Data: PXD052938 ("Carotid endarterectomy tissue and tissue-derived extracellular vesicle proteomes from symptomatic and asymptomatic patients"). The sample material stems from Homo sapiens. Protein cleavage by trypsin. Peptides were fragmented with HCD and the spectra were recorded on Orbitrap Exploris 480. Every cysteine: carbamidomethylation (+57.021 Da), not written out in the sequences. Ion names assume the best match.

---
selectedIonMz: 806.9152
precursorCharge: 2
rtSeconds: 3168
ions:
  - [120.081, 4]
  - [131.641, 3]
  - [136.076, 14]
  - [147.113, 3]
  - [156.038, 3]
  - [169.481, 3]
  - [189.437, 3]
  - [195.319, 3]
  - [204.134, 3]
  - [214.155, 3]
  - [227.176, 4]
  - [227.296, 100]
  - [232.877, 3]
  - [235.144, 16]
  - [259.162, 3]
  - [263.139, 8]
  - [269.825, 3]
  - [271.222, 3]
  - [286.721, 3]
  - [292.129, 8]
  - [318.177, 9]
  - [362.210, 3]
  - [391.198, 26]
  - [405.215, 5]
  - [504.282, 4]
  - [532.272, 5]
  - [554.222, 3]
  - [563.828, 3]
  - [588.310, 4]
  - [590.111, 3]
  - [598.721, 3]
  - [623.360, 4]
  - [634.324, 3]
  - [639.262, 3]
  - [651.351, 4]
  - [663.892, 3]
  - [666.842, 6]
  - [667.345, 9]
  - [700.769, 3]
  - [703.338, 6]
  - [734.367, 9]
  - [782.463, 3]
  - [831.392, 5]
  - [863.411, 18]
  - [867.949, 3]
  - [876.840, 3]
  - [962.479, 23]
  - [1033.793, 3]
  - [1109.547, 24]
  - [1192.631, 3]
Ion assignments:
147.113: y1
204.134: y2
318.177: y3
532.272: y5
734.367: y7
863.411: y8
962.479: y9
1109.547: y10
263.139: b2
391.198: b3
504.282: b4
651.351: b5
666.842: y12-H2O²⁺
634.324: b5-NH3
235.144: a2
292.129: internal-YQ
405.215: internal-YQL
120.081: imm(F)
136.076: imm(Y)
667.345: y12-H2O²⁺ M+1
Top candidate: VYQLFVETTDVNGK (confidence 99%)
Formula: C73H113N17O24
Mass error: +0.9 ppm
Share of listed intensity explained: 50%
Backbone bonds with an ion: 10 of 13
Protein: Cadherin-13 (CDH13, P55290)
Location: 210-223
Residues whose order the peaks leave open: V1-Y2, D10-V11